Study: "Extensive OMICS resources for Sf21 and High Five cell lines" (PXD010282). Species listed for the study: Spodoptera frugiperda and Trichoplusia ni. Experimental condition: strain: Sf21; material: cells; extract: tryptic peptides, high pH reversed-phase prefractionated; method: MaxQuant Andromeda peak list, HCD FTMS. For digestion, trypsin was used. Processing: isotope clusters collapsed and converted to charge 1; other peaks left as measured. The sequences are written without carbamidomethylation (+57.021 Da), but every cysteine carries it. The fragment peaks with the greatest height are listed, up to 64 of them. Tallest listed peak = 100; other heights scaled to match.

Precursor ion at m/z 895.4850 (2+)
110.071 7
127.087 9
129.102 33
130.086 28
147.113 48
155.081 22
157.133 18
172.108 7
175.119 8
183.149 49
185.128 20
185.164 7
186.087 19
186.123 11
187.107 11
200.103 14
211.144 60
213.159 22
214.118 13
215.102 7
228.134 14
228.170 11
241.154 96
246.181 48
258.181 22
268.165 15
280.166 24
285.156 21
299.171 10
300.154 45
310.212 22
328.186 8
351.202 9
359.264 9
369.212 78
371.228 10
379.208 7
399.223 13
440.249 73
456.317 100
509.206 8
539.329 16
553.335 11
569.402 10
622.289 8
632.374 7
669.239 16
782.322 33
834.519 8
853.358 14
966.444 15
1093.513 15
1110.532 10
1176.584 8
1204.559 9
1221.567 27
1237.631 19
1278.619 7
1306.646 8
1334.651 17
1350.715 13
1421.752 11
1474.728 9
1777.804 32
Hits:
1) [Formyl]-LVQALCNEHQIPLVK (confidence 90%)
Modifications: formylation on the N-terminus
Chemical formula: C79H132N22O23S
Theoretical neutral mass: 1788.9556 Da
Precursor mass error: -0.1 ppm
Share of listed intensity explained: 67%
Bonds covered: 11 of 14
Precursor neutral mass: 1788.955 Da
Ion assignments:
110.071 7 Imm-H
127.087 9 unassigned
129.102 33 y(1)-H2O
130.086 28 y(1)-NH3
147.113 48 y(1)
155.081 22 unassigned
157.133 18 int(AL-CO)
172.108 7 int(QA-CO)
175.119 8 unassigned
183.149 49 int(IP-CO)
185.128 20 int(AL)
185.164 7 unassigned
186.087 19 unassigned
186.123 11 unassigned
187.107 11 unassigned
200.103 14 int(QA)
211.144 60 int(IP)
213.159 22 a(2)
214.118 13 unassigned
215.102 7 unassigned
228.134 14 int(VQ)
228.170 11 y(2)-H2O
241.154 96 b(2)
246.181 48 y(2)
258.181 22 unassigned
268.165 15 unassigned
280.166 24 unassigned
285.156 21 unassigned
299.171 10 int(VQA)
300.154 45 unassigned
310.212 22 int(PLV)
328.186 8 unassigned
351.202 9 b(3)-H2O
359.264 9 y(3)
369.212 78 b(3)
371.228 10 unassigned
379.208 7 int(HQI)
399.223 13 unassigned
440.249 73 b(4)
456.317 100 y(4)
509.206 8 int(NEHQ)
539.329 16 unassigned
553.335 11 b(5)
569.402 10 y(5)
622.289 8 unassigned
632.374 7 unassigned
669.239 16 unassigned
782.322 33 unassigned
834.519 8 y(7)
853.358 14 unassigned
966.444 15 unassigned
1093.513 15 b(9)
1110.532 10 unassigned
1176.584 8 unassigned
1204.559 9 unassigned
1221.567 27 b(10)
1237.631 19 y(10)
1278.619 7 unassigned
1306.646 8 a(11)
1334.651 17 b(11)
1350.715 13 y(11)
1421.752 11 y(12)
1474.728 9 unassigned
1777.804 32 unassigned